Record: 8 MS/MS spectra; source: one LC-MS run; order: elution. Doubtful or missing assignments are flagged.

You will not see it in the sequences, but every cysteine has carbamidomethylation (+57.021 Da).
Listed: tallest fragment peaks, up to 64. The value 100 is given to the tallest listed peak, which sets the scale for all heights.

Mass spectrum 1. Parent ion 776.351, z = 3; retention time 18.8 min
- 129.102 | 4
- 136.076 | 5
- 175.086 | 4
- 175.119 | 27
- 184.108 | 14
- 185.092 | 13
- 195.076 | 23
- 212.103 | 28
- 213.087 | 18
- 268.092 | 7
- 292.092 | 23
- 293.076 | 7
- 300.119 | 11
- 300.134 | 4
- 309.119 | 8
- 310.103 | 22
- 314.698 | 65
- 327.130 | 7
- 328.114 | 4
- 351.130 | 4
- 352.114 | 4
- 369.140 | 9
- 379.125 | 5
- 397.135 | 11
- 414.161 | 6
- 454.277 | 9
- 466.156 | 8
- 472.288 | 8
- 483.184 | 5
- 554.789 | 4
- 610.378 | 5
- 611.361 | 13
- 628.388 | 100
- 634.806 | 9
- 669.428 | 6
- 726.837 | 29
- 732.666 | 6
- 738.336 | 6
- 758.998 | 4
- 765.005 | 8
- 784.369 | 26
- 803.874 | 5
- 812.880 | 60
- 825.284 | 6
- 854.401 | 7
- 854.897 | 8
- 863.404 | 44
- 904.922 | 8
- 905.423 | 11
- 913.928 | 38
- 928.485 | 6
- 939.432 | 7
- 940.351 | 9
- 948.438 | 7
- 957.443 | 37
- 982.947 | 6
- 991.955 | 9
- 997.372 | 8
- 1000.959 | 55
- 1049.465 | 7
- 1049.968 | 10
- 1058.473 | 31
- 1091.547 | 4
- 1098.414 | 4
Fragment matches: imm. Y = 136.076, y1 = 175.119, a2 = 184.108, int PD-CO = 185.092, b2-NH3 = 195.076, b2 = 212.103, int PD = 213.087, int PDS = 300.119, int PW(+15.99) = 300.134, b3-H2O = 309.119, b3-NH3 = 310.103, y5^2 = 314.698, b3 = 327.130, b4-NH3 = 397.135, b4 = 414.161, int PTVR = 454.277, b5-H2O = 483.184, y9^2 = 554.789, y5-H2O = 610.378, y5-NH3 = 611.361, y5 = 628.388, y10^2 = 634.806, y11-H2O^2 = 726.837, y19^3 = 738.336, y12^2 = 784.369, y13-H2O^2 = 803.874, y13^2 = 812.880, y14-H2O^2 = 854.401, y14-NH3^2 = 854.897, y14^2 = 863.404, y15-H2O^2 = 904.922, y15-H2O^2 M+1 = 905.423, y15^2 = 913.928, y8-NH3 = 928.485, y16-H2O^2 = 948.438, y16^2 = 957.443, y17-H2O^2 = 991.955, y17^2 = 1000.959, y18-H2O^2 = 1049.465, y18-NH3^2 = 1049.968, y18^2 = 1058.473, y9-NH3 = 1091.547
First choice: NPDSSTTGPW(+15.99)CYTTDPTVRR
Match confidence: weak
Close rivals: NPDSSTTGP(+15.99)WCYTTDPTVRR (very weak)

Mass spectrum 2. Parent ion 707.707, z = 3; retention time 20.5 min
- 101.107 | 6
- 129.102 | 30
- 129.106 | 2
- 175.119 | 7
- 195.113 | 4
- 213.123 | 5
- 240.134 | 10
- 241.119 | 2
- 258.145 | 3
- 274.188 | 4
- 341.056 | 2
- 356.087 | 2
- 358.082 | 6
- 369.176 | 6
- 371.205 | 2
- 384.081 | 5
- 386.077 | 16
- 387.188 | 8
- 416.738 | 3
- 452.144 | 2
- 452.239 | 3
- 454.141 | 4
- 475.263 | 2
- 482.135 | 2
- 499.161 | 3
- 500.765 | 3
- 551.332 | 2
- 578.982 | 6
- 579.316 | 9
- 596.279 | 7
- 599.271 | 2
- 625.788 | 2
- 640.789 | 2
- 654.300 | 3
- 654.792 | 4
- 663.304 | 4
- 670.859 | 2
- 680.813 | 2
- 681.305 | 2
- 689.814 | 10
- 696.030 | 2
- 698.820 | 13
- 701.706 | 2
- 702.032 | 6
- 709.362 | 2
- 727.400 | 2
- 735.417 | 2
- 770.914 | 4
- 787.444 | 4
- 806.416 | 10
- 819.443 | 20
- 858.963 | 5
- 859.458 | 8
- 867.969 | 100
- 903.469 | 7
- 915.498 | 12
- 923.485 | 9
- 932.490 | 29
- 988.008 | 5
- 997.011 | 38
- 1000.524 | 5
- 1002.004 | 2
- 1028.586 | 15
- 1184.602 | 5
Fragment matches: a1 = 101.107, y1 = 175.119, int PP = 195.113, b2-H2O = 240.134, b2-NH3 = 241.119, b2 = 258.145, b3-H2O = 369.176, b3 = 387.188, y9^2 = 452.239, y10^2 = 500.765, int PPSLR = 551.332, y17^3 = 578.982, y17^3 M+1 = 579.316, y6 = 596.279, y13^2 = 670.859, precursor-H2O^3 = 701.706, precursor-NH3^3 = 702.032, y7 = 709.362, y14^2 = 727.400, y15^2 = 770.914, y8 = 806.416, y16^2 = 819.443, y17-H2O^2 = 858.963, y17-NH3^2 = 859.458, y17^2 = 867.969, y9 = 903.469, y18-H2O^2 = 923.485, y18^2 = 932.490, y19-H2O^2 = 988.008, y19^2 = 997.011, y10 = 1000.524, y12 = 1184.602
First choice: KEEPPSLRP(+15.99)APPPISGGGYR
Match confidence: moderate

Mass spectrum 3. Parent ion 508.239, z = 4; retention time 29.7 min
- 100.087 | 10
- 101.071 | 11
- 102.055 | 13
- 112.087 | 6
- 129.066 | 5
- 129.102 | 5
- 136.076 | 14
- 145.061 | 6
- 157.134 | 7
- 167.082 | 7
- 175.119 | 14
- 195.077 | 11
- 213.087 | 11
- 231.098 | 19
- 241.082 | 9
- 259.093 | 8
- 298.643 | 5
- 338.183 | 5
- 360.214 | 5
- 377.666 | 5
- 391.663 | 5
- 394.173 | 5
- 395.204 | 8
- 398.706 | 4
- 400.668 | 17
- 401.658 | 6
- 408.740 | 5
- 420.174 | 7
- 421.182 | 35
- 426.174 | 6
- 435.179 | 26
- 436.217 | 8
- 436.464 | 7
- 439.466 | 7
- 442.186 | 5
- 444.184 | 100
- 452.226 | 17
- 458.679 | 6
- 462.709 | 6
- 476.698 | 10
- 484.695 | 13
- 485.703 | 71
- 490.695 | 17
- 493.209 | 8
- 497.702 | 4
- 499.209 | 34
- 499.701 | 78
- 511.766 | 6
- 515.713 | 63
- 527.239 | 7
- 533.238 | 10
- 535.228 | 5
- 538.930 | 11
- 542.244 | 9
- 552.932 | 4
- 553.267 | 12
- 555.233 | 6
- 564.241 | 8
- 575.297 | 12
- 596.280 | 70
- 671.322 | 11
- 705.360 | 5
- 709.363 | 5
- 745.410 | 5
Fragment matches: imm. E = 102.055, imm. R-NH3 = 112.087, imm. Y = 136.076, y1 = 175.119, y6^2 = 298.643, y2 = 338.183, y3 = 395.204, y4 = 452.226, b9^2 = 515.713, b10-H2O^2 = 555.233, b10^2 = 564.241, y6 = 596.280, y7 = 709.363
First choice: EEPPSLRPAPPPISGGGYR + an iron(III) ion in place of three protons (+52.911 Da) (site open)
Match confidence: weak

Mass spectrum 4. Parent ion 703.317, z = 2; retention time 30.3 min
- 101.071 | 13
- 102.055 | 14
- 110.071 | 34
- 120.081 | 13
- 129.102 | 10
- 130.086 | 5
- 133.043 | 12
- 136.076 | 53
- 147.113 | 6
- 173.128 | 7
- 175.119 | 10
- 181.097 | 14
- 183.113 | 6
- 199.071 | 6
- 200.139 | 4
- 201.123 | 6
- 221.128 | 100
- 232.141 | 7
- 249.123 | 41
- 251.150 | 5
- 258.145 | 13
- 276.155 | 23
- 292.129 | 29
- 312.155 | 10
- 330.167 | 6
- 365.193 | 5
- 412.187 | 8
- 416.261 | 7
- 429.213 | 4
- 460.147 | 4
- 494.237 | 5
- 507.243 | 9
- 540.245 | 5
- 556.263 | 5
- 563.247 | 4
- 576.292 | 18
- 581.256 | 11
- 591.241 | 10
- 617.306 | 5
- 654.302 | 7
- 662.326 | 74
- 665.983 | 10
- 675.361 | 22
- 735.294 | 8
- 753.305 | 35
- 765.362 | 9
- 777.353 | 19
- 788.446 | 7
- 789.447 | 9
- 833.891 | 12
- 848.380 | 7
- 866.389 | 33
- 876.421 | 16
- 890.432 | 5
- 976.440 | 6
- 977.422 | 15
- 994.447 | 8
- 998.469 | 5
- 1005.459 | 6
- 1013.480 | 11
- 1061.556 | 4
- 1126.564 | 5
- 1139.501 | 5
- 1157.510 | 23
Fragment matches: imm. Q = 101.071, imm. E = 102.055, imm. F = 120.081, y1-H2O = 129.102, y1-NH3 = 130.086, imm. Y = 136.076, y1 = 147.113, a2 = 221.128, b2 = 249.123, y2-H2O = 258.145, y2 = 276.155, int YQ = 292.129, b3 = 412.187, b4 = 540.245, y4-H2O = 563.247, y4 = 581.256, y6-H2O = 735.294, y6 = 753.305, y7-H2O = 848.380, y7 = 866.389, y8-H2O = 976.440, y8-NH3 = 977.422, y8 = 994.447, y9-H2O = 1139.501, y9 = 1157.510
First choice: TFYQIGDSW(+31.99)EK
Match confidence: strong
Mods: dioxidation on W9
Monoisotopic mass: 1404.6198 Da

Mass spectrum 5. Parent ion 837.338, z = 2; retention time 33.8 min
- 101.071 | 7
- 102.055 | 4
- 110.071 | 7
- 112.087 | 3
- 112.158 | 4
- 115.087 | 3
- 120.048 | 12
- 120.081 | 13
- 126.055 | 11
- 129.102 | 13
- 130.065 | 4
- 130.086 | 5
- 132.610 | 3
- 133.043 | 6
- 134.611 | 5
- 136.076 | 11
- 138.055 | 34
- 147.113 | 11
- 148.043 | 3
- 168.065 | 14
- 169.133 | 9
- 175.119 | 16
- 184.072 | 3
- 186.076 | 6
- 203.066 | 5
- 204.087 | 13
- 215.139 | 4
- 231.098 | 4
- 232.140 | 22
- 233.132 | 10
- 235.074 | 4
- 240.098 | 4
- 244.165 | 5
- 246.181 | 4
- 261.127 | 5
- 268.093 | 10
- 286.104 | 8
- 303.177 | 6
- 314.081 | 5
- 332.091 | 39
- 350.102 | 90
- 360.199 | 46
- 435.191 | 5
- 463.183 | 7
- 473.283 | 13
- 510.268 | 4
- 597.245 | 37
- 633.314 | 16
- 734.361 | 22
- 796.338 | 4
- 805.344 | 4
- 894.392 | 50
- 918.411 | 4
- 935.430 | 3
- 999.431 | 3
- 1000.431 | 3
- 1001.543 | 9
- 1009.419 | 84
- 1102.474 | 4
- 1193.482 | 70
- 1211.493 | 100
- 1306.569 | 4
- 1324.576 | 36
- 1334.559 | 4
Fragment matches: imm. R-NH3 = 112.087, imm. C(cam) = 133.043, y1 = 175.119, b2 = 203.066, y2 = 232.140, int M(+15.99)I-CO = 233.132, int SM(+15.99) = 235.074, int M(+15.99)I = 261.127, b3-CH4SO = 286.104, y3 = 303.177, b3-H2O = 332.091, b3 = 350.102, y4 = 360.199, a4 = 435.191, b4 = 463.183, y5 = 473.283, y10-H2O^2 = 597.245, y6 = 633.314, y7 = 734.361, precursor-CH4SO^2 = 805.344, y8 = 894.392, y9 = 1009.419, y10-H2O = 1193.482, y10 = 1211.493, y11-H2O = 1306.569, y11 = 1324.576
First choice: DSM(+15.99)IW(+15.99)DCTCIGAGR
Match confidence: strong
Mods: oxidation on M3 and oxidation on W5
Monoisotopic mass: 1672.6644 Da

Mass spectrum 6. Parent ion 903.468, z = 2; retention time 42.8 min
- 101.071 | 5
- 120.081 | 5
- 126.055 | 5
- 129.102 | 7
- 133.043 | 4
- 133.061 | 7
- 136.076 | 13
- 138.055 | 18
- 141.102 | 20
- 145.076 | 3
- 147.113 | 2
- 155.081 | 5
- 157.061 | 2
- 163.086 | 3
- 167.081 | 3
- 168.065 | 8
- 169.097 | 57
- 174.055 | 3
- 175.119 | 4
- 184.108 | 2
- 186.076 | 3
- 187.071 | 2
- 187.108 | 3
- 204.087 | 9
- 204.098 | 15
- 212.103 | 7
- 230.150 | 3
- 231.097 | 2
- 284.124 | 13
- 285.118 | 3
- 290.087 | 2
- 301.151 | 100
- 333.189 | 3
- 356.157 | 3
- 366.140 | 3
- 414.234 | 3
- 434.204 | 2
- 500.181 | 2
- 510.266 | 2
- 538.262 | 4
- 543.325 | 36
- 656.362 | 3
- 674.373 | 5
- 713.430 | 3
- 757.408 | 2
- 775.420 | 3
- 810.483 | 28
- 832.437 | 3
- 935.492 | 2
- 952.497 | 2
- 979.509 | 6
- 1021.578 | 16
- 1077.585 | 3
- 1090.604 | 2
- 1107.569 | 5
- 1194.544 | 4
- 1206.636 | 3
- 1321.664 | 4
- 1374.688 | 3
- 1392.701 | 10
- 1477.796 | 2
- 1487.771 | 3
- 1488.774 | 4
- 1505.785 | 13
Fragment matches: imm. Q = 101.071, imm. F = 120.081, y1 = 133.061, int PA-CO = 141.102, int PA = 169.097, y2-NH3 = 187.071, y2 = 204.098, b2 = 230.150, int TE = 231.097, y3-NH3 = 284.124, y3 = 301.151, y4 = 414.234, int TGFQ = 434.204, b6-H2O = 656.362, b6 = 674.373, b7-H2O = 757.408, b7 = 775.420, b8 = 832.437, b9 = 979.509, b10 = 1107.569, b11 = 1206.636, b12 = 1321.664, b13-H2O = 1374.688, b13 = 1392.701, a14 = 1477.796, b14-H2O = 1487.771, b14-H2O M+1 = 1488.774, b14 = 1505.785
First choice: TKTETITGFQVDAIPAN
Match confidence: very strong
Mods: none
Monoisotopic mass: 1804.9207 Da
Cleavage: one end was not made by the enzyme

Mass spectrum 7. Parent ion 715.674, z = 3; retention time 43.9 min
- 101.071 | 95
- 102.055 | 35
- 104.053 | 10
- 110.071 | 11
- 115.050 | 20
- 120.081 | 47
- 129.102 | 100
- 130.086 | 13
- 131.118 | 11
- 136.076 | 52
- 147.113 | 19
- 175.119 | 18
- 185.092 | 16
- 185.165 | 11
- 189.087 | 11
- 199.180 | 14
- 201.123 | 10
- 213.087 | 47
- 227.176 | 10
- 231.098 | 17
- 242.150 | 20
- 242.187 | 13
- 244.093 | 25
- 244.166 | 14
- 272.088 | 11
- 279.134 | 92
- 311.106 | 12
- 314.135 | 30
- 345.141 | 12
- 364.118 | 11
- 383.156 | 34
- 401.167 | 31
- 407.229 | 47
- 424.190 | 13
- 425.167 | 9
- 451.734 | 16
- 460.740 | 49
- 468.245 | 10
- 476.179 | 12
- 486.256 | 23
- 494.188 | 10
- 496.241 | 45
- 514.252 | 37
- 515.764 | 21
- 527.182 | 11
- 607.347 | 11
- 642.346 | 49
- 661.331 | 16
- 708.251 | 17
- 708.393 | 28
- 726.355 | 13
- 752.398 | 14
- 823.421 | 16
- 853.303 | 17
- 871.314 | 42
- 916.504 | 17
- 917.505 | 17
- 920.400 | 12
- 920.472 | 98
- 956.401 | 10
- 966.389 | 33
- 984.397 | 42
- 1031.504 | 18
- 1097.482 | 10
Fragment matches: imm. Q = 101.071, imm. E = 102.055, imm. M = 104.053, b2 = 115.050, imm. Y = 136.076, int PD-CO = 185.092, int TS = 189.087, int LI-CO = 199.180, int SI = 201.123, int PD = 213.087, int LI = 227.176, int ET = 231.098, int IQ = 242.150, int IK = 242.187, b3 = 244.093, y2 = 279.134, int M(+15.99)Y = 311.106, int PDT = 314.135, b4 = 345.141, int SEM(+15.99) = 364.118, int PDTS = 401.167, y3 = 407.229, int M(+15.99)YL = 424.190, y8-H2O^2 = 451.734, y8^2 = 460.740, int PDTSI = 514.252, y9-H2O^2 = 515.764, int SEM(+15.99)Y = 527.182, y5 = 607.347, int PDTSIK = 642.346, b7 = 708.251, y6 = 708.393, y7 = 823.421, b8-H2O = 853.303, b8 = 871.314, b9-CH4SO = 920.400, y8 = 920.472, a9 = 956.401, b9-H2O = 966.389, b9 = 984.397, y9-NH3 = 1031.504, b10 = 1097.482
First choice: GGETSEM(+15.99)YLIQPDTSIKPY
Match confidence: very strong
Mods: oxidation on M7
Monoisotopic mass: 2143.9984 Da
Cleavage: one end was not made by the enzyme

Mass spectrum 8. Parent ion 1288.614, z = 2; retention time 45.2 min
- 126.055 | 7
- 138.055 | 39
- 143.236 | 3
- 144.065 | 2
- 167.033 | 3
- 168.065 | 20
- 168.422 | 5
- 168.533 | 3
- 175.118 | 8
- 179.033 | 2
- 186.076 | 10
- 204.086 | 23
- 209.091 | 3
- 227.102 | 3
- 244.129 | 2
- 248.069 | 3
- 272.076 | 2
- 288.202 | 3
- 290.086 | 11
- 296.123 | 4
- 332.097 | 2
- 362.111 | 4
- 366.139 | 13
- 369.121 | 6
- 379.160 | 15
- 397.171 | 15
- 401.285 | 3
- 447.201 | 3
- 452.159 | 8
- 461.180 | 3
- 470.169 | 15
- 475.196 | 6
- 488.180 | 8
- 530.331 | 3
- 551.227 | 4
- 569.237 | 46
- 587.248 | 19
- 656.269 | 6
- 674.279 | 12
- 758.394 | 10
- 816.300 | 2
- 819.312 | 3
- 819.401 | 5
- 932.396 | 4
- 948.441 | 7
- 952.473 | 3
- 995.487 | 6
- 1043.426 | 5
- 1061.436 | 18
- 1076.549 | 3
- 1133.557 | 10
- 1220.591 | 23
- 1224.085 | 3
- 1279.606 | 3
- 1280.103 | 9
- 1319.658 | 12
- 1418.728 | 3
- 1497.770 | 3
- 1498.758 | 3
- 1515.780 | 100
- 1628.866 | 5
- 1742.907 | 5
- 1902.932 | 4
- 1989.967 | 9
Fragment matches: y1 = 175.118, b2-H2O = 209.091, b2 = 227.102, int VSG = 244.129, int SC = 248.069, y2 = 288.202, int SCN = 362.111, b3-H2O = 369.121, y3 = 401.285, int VSCN = 461.180, b4-H2O = 470.169, int SCNI = 475.196, b4 = 488.180, y4 = 530.331, b5-H2O = 569.237, b5 = 587.248, b6-H2O = 656.269, b6 = 674.279, y13^2 = 758.394, b7-H2O = 816.300, y6 = 819.401, y7 = 948.441, y17^2 = 995.487, b9-H2O = 1043.426, b9 = 1061.436, y9 = 1133.557, y10 = 1220.591, y21^2 = 1224.085, precursor-H2O^2 = 1279.606, precursor-NH3^2 = 1280.103, y11 = 1319.658, y12 = 1418.728, y13-H2O = 1497.770, y13-NH3 = 1498.758, y13 = 1515.780, y14 = 1628.866, y15 = 1742.907, y16 = 1902.932, y17 = 1989.967
First choice: (+27.99)-TPCTVSCNIPVVSGKECEEIIR
Match confidence: strong
Mods: formylation on the N-terminus
Monoisotopic mass: 2575.2080 Da

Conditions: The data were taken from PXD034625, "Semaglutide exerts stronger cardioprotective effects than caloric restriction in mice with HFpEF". The sample under study is from Mus musculus. Conditions of this sample: material: blood plasma. The protease used was trypsin. The fragments were produced by HCD.